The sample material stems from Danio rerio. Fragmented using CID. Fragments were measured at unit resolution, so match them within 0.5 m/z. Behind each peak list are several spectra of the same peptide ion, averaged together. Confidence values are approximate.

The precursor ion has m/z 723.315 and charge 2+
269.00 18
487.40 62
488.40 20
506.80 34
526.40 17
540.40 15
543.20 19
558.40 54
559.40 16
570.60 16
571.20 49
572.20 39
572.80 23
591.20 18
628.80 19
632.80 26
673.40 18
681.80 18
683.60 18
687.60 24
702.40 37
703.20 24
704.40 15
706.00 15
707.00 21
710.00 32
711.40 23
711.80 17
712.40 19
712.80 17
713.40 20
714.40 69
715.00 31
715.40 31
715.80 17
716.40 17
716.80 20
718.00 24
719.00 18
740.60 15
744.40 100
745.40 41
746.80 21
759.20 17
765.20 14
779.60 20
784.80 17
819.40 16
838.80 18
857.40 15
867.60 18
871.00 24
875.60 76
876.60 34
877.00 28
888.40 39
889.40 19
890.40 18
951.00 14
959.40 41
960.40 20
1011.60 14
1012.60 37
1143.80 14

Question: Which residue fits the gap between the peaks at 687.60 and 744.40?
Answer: The residue mass of glycine (G) is 57.02, which matches the gap of 56.80.

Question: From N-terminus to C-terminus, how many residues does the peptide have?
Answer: 13 amino acid residues.

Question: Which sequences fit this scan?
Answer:
* [Acetyl]-MEMHMGEAPGSVK [0.99]

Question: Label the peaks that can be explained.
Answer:
y5 487.40
y6 558.40
y7 687.60
y8 744.40
y9 875.60
y10 1012.60
y10(2+) 506.80
y11 1143.80
b4 571.20
b5 702.40
b6 759.20
b7 888.40
b8 959.40
y6-18 540.40
a4 543.20
p-18(2+) 714.40
y5 13C 488.40
y6 13C 559.40
y8 13C 745.40
y9 13C 876.60
b7 13C 889.40
b8 13C 960.40

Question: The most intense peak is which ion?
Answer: The peak at m/z 744.40 is the ion y8, which here means the last 8 residues (GEAPGSVK), charge 1+.